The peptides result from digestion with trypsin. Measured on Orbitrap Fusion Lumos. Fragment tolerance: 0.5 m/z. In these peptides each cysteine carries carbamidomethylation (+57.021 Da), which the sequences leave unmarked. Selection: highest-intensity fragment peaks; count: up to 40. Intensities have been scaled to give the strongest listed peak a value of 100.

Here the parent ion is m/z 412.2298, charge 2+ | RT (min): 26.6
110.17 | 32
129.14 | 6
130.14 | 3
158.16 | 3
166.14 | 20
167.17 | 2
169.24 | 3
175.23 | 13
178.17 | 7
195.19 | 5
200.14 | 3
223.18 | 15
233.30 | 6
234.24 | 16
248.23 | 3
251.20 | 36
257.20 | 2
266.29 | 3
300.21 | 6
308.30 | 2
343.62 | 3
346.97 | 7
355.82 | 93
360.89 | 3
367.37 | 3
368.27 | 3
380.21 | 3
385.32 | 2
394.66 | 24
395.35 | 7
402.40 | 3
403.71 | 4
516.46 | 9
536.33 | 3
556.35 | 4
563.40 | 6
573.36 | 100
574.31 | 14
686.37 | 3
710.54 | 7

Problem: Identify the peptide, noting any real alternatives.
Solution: LHGNQVR
Certainty: secure

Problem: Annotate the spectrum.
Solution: [(573.36, "y5"), (355.82, "y6^2"), (251.20, "b2"), (110.17, "immonium H"), (234.24, "b2-NH3"), (223.18, "a2"), (574.31, "y5+i"), (175.23, "y1"), (516.46, "y4"), (710.54, "y6"), (233.30, "b2-H2O"), (556.35, "y5-NH3"), (402.40, "y3"), (158.16, "y1-NH3"), (385.32, "y3-NH3"), (257.20, "y2-NH3"), (308.30, "b3")]

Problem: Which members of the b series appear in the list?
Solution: b2 and b3.

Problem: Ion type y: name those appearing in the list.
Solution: y1, y3, y4, y5 and y6.

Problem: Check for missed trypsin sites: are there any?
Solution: None present.